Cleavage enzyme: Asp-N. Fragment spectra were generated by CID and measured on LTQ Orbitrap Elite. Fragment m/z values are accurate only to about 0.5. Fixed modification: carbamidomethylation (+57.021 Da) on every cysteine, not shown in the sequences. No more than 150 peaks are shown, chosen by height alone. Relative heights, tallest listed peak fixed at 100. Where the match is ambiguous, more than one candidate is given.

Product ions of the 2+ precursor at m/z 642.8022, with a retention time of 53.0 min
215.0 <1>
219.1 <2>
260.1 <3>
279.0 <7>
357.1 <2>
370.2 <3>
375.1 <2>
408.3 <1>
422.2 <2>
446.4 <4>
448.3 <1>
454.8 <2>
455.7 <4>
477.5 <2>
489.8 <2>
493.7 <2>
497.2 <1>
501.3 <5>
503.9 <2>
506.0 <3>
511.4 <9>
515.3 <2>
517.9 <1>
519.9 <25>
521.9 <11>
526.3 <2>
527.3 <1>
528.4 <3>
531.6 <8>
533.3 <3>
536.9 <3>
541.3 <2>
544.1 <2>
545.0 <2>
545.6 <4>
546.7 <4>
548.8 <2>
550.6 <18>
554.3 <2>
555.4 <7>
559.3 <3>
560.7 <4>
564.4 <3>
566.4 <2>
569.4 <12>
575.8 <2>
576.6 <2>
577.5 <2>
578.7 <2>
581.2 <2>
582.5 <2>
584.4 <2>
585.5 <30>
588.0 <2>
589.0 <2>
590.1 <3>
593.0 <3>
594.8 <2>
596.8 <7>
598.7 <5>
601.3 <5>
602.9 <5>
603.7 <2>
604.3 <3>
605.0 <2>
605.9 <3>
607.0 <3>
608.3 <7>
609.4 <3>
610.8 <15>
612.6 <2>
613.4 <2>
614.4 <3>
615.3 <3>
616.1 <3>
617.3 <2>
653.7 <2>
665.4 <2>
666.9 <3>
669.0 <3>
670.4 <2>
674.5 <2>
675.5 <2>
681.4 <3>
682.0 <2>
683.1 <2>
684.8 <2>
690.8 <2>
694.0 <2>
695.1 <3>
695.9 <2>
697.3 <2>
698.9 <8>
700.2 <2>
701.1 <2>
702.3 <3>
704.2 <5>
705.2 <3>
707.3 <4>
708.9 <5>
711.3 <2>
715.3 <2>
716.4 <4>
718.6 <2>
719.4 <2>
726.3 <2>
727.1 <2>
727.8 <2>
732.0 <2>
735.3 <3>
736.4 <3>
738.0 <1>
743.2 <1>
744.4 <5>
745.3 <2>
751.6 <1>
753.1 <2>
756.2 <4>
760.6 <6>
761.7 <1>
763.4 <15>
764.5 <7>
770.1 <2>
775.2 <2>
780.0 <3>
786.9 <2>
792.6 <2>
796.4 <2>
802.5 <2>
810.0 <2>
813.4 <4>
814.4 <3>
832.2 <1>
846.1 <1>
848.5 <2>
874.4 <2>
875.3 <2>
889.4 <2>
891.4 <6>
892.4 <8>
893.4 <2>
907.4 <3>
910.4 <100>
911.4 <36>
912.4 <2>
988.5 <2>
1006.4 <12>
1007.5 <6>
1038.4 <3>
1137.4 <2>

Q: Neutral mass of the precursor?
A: 1283.590 Da, from (m/z − 1.00728) × 2.

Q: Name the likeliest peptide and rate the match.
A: DMKPSGKYVME, almost certain

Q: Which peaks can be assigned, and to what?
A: 910.4 is y8, 911.4 is y8 M+1, 585.5 is y10++, 519.9 is y9++, 1006.4 is b9, 569.4 is b10++, 892.4 is y8-H2O, 279.0 is y2, 1007.5 is b9 M+1, 744.4 is b7, 813.4 is y7, 1038.4 is y9, 616.1 is b6, 559.3 is b5, 907.4 is b8, 357.1 is b3-H2O, 1137.4 is b10, 889.4 is b8-H2O, 745.3 is b7 M+1, 375.1 is b3

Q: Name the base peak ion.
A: Peak at m/z 910.4, assigned y8: the last 8 residues (PSGKYVME), charge 1+.

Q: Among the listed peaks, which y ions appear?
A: y2, y7, y8, y9 and y10.

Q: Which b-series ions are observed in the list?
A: b3, b5, b6, b7, b8, b9 and b10.